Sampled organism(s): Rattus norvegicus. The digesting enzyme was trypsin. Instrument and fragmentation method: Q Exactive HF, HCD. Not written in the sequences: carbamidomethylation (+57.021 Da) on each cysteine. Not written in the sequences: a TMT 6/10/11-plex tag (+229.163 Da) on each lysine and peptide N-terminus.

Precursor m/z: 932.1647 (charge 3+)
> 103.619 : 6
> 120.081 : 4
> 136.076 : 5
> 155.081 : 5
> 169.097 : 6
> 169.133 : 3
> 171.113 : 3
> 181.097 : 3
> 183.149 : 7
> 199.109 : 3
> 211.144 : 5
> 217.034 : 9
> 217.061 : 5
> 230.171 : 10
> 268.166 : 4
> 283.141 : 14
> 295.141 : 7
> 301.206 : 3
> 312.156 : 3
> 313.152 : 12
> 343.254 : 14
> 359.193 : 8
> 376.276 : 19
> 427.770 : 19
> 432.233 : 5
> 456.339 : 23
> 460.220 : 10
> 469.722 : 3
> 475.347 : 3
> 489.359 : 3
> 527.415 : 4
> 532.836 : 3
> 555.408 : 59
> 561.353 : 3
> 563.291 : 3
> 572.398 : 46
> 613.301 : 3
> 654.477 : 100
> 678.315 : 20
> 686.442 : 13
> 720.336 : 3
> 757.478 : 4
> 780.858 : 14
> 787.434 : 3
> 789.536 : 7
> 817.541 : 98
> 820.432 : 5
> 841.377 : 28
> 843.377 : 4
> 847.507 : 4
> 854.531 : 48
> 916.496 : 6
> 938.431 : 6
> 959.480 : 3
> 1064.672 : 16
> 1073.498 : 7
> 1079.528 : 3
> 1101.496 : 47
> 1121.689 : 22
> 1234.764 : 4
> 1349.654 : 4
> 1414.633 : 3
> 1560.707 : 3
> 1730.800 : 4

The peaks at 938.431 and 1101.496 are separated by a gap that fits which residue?
The peaks are 163.065 apart, matching tyrosine (Y) with residue mass 163.063.

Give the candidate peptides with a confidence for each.
  AMMDYPYPTNFLGPLPANPVK [confident]

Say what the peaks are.
120.081 -> F immonium, 136.076 -> Y immonium, 230.171 -> tag ion, 268.166 -> internal LGP, 283.141 -> internal PAN, 295.141 -> internal PTN-18, 301.206 -> b1, 313.152 -> internal PTN, 376.276 -> y1, 427.770 -> y6^2, 460.220 -> internal PTNF, 475.347 -> y2, 532.836 -> y8^2, 561.353 -> y9^2, 563.291 -> b3, 572.398 -> y3, 678.315 -> b4, 686.442 -> y4, 720.336 -> internal PYPTNF, 757.478 -> y5, 841.377 -> b5, 847.507 -> y14^2, 854.531 -> y6, 938.431 -> b6, 1064.672 -> y8, 1073.498 -> a7, 1101.496 -> b7, 1121.689 -> y9, 1234.764 -> y10, 1560.707 -> b11, 1730.800 -> b13